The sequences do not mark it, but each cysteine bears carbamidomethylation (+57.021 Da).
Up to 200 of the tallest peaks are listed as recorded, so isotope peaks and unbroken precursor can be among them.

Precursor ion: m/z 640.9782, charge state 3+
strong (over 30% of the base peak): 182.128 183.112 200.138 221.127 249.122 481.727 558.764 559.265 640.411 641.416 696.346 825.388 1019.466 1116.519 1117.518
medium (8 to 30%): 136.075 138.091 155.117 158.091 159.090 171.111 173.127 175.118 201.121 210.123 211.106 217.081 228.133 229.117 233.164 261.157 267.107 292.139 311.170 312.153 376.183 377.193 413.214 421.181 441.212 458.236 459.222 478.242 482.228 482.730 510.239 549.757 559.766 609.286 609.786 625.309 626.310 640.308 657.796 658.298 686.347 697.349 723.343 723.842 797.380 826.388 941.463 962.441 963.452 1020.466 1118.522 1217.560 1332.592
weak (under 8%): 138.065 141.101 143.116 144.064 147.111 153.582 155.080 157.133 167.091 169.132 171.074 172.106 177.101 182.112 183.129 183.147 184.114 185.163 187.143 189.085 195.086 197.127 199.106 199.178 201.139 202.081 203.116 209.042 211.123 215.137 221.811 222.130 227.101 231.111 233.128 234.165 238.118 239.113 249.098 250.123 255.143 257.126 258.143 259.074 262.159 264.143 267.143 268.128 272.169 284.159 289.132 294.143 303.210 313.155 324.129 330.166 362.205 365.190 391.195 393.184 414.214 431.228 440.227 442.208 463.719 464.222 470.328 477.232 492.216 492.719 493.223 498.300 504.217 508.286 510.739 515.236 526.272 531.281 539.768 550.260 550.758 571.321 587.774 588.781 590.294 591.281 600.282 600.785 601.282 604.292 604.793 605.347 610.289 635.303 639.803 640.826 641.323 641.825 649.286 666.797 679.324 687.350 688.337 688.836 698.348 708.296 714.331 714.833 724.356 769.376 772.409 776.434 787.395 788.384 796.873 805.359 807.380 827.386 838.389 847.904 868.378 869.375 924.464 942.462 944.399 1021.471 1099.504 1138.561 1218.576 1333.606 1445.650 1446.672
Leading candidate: QVTFLDTPGHEAFTAMR (confidence 99%)
Formula: C85H129N23O26S
Monoisotopic mass: 1919.9200 Da
Error: -3.8 ppm
Explained intensity: 72%
Cleavages seen: 15 of 16
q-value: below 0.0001
Protein: Translation initiation factor IF-2 (infB, A0A0K2GJQ7)
Neutral mass: 1919.913 Da
Identified fragments: {"175.118": "y1", "153.582": "y2^2+", "377.193": "y3", "478.242": "y4", "625.309": "y5", "696.346": "y6", "825.388": "y7", "962.441": "y8", "481.727": "y8^2+", "1019.466": "y9", "510.239": "y9^2+", "1116.519": "y10", "558.764": "y10^2+", "1217.560": "y11", "609.286": "y11^2+", "1332.592": "y12", "666.797": "y12^2+", "723.343": "y13^2+", "796.873": "y14^2+", "228.133": "b2", "158.091": "y1-17", "289.132": "y2-17", "231.111": "y4-17^2+", "679.324": "y6-17", "807.380": "y7-18", "549.757": "y10-18^2+", "600.282": "y11-18^2+", "657.796": "y12-18^2+", "714.331": "y13-18^2+", "838.389": "y15-18^2+", "210.123": "b2-18", "211.106": "b2-17", "311.170": "b3-18", "312.153": "b3-17", "458.236": "b4-18", "459.222": "b4-17", "571.321": "b5-18", "686.347": "b6-18", "787.395": "b7-18", "788.384": "b7-17", "941.463": "b9-18", "539.768": "b10-18^2+", "604.292": "b11-18^2+", "200.138": "a2", "635.303": "p-17^3+", "155.080": "internal-PG", "167.091": "internal-GH-28", "171.111": "internal-TP-28", "173.127": "internal-VT-28", "183.112": "internal-VT-18", "189.085": "internal-DT-28", "195.086": "internal-GH", "199.106": "internal-TP", "201.121": "internal-VT", "217.081": "internal-DT", "221.127": "internal-TF-28", "229.117": "internal-LD", "233.164": "internal-FL-28", "239.113": "internal-HE-28", "249.098": "internal-HE-18", "249.122": "internal-TF", "261.157": "internal-FL", "267.107": "internal-HE", "292.139": "internal-PGH", "324.129": "internal-GHE", "330.166": "internal-LDT", "362.205": "internal-TFL", "376.183": "internal-FLD", "391.195": "internal-AFTA", "393.184": "internal-TPGH", "421.181": "internal-PGHE", "477.232": "internal-TFLD", "492.216": "internal-PGHEA", "184.114": "internal-VT-18 M+1", "211.123": "b2-18 M+1", "222.130": "internal-TF-28 M+1", "234.165": "internal-FL-28 M+1", "250.123": "internal-TF M+1", "262.159": "internal-FL M+1", "313.155": "b3-17 M+1", "482.228": "y8^2+ M+1", "482.730": "y8^2+ M+2", "493.223": "internal-PGHEA M+1", "510.739": "y9^2+ M+1", "550.260": "y10-18^2+ M+1", "550.758": "y10-18^2+ M+2", "559.265": "y10^2+ M+1", "559.766": "y10^2+ M+2", "600.785": "y11-18^2+ M+1", "601.282": "y11-18^2+ M+2", "604.793": "b11-18^2+ M+1", "609.786": "y11^2+ M+1", "610.289": "y11^2+ M+2", "626.310": "y5 M+1", "658.298": "y12-18^2+ M+1", "687.350": "b6-18 M+1", "697.349": "y6 M+1", "698.348": "y6 M+2", "714.833": "y13-18^2+ M+1", "723.842": "y13^2+ M+1", "826.388": "y7 M+1", "827.386": "y7 M+2", "942.462": "b9-18 M+1", "963.452": "y8 M+1", "1020.466": "y9 M+1", "1021.471": "y9 M+2", "1117.518": "y10 M+1", "1118.522": "y10 M+2", "1333.606": "y12 M+1"}

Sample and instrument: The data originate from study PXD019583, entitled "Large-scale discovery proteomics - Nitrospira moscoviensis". The sample was prepared from Nitrospira moscoviensis. Experimental condition: run type: fraction series; strain: M-1; genome: NZ_CP011801.1; material: cells; medium: NOB mineral salts medium with nitrite; setting: membrane bioreactor, steady state; extract: soluble protein fraction, high pH reversed-phase fractionated; fraction: high pH fraction 6. Digest: trypsin. These spectra were measured on Q Exactive.